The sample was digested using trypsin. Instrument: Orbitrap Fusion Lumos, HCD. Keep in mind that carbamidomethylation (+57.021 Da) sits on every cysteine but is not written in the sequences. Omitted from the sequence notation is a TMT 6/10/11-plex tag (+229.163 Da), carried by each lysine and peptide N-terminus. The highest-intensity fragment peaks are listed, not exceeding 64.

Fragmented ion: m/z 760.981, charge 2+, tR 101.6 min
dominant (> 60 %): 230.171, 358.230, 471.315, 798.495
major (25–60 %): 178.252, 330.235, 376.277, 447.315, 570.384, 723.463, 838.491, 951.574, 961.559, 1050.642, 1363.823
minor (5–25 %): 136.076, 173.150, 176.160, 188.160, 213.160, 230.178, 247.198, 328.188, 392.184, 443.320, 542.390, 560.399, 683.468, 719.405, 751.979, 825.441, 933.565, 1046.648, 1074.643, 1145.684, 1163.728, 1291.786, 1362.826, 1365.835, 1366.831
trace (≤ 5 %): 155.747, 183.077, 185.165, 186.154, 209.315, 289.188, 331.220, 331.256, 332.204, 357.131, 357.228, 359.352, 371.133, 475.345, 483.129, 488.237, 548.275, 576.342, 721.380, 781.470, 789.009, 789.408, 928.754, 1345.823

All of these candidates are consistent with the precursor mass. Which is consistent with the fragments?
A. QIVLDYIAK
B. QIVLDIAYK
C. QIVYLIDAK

The answer is A, QIVLDYIAK. b and y ions matched in the spectrum: 16 for A, 12 for B and 10 for C.

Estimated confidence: 99%
Peak annotations:
* 376.277 = y1
* 447.315 = y2
* 560.399 = y3
* 723.463 = y4
* 838.491 = y5
* 951.574 = y6
* 1050.642 = y7
* 1163.728 = y8
* 358.230 = b1
* 471.315 = b2
* 570.384 = b3
* 683.468 = b4
* 798.495 = b5
* 961.559 = b6
* 1074.643 = b7
* 1145.684 = b8
* 933.565 = y6-H2O
* 781.470 = b5-NH3
* 330.235 = a1
* 443.320 = a2
* 542.390 = a3
* 1046.648 = a7
* 751.979 = precursor-H2O²⁺
* 185.165 = IV-CO internal
* 213.160 = IV internal
* 328.188 = VLD internal
* 392.184 = LDY internal
* 136.076 = immonium Y
* 230.171 = intact tag